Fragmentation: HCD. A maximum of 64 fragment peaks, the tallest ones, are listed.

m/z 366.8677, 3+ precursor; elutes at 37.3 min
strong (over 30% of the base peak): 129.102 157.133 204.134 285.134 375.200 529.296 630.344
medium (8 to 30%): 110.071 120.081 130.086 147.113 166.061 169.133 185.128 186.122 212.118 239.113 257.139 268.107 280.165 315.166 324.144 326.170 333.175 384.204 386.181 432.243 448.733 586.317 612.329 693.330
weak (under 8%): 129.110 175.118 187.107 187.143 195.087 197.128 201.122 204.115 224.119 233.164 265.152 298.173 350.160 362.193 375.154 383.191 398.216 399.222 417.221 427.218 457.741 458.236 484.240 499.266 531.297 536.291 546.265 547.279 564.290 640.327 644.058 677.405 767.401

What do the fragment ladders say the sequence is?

Precursor: m/z 366.8677; charge: 3+; neutral mass: 1097.581 Da.

y series, C-terminal end first, starting from the mass of water plus a proton (19.018):
y1 147.113: +128.095 = K
y2 204.134: +57.021 = G
y3 333.175: +129.041 = E
y4 432.243: +99.068 = V
y5 529.296: +97.053 = P
y6 630.344: +101.048 = T
y7 767.401: +137.057 = H
Interval from the last y ion to the full peptide (MH+): 331.19 = residues not identified by this step

Putting the steps together: <331.19>HTPVEGK. This is not a full sequence.

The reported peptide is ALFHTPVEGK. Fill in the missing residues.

ALF accounts for the 331.19 gap (calc. 331.190).
Calculated mass 1097.587 Da; observed 1097.581 Da.

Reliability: secure, 99%
Peak identities:
  157.133 a2
  285.134 FH internal
  375.200 y7-H2O 2+
  204.134 y2
  529.296 y5
  630.344 y6
  129.102 y1-H2O
  110.071 immonium H
  315.166 y3-H2O
  448.733 y8-H2O 2+
  333.175 y3
  386.181 FHT internal
  239.113 HT internal
  120.081 immonium F
  384.204 y7 2+
  169.133 PV-CO internal
  147.113 y1
  257.139 FH-CO internal
  186.122 y2-H2O
  612.329 y6-H2O
  185.128 b2
  130.086 y1-NH3
  280.165 TPV-H2O internal
  326.170 PVE internal
  432.243 y4
  265.152 y5 2+
  197.128 PV internal
  187.107 y2-NH3
  457.741 y8 2+
  767.401 y7
  298.173 TPV internal
  383.191 PVEG internal
  398.216 LFH internal
  427.218 TPVE internal
  499.266 LFHT internal